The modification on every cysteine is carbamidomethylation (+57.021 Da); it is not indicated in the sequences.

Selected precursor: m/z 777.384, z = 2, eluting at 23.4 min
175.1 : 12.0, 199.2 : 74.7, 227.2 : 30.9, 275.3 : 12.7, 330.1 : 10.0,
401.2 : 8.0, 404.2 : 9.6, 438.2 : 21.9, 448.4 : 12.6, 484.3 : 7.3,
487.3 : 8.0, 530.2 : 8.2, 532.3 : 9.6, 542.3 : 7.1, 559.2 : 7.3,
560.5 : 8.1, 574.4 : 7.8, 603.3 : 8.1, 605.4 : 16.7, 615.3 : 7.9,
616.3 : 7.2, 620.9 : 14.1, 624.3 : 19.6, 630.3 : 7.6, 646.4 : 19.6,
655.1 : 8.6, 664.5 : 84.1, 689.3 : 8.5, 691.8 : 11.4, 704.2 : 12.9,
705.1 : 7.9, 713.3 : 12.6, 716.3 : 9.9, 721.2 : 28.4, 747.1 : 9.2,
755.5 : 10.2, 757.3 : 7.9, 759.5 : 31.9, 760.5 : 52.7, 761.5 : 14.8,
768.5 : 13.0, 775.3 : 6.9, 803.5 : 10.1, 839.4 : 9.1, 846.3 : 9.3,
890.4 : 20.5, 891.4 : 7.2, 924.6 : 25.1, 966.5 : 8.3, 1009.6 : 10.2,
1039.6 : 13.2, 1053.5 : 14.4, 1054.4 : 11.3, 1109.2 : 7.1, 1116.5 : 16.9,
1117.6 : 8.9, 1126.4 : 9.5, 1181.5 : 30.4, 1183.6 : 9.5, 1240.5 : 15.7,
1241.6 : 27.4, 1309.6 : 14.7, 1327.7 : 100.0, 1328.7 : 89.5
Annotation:
| m/z | ion |
|---|---|
| 199.2 | a2 |
| 227.2 | b2 |
| 275.3 | y2 |
| 438.2 | y3 |
| 487.3 | a6 |
| 620.9 | y11^2+ |
| 624.3 | y5 |
| 630.3 | b7 |
| 664.5 | y12^2+ |
| 761.5 | y6 |
| 768.5 | precursor-H2O^2+ |
| 775.3 | b8-H2O |
| 924.6 | y7 |
| 1039.6 | y8 |
| 1116.5 | b11 |
| 1117.6 | b11 M+1 |
| 1126.4 | y9 |
| 1183.6 | y10 |
| 1240.5 | y11 |
| 1309.6 | y12-H2O |
| 1327.7 | y12 |
| 1328.7 | y12 M+1 |
Putative peptide: IISGGSDYHADYKK
Confidence in the match: 0.99
Other contenders: none close
Mods: none | Formula: C69H104N18O23 | Monoisotopic mass: 1552.7522 Da | Intensity explained: 53% | Bonds covered: 10 of 13 | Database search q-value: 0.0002 | Precursor neutral mass: 1552.753 Da

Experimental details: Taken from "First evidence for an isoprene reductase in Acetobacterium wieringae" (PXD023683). The sample: organism: enrichment culture (Acetobacterium wieringae and Comamonas sp.); material: cells; medium: H2/bicarbonate minimal medium; treatment: isoprene; time: 10 days. Proteins were cut into peptides with trypsin. Fragmentation: HCD; instrument: Orbitrap Fusion Lumos. Fragment m/z values are accurate only to about 0.5.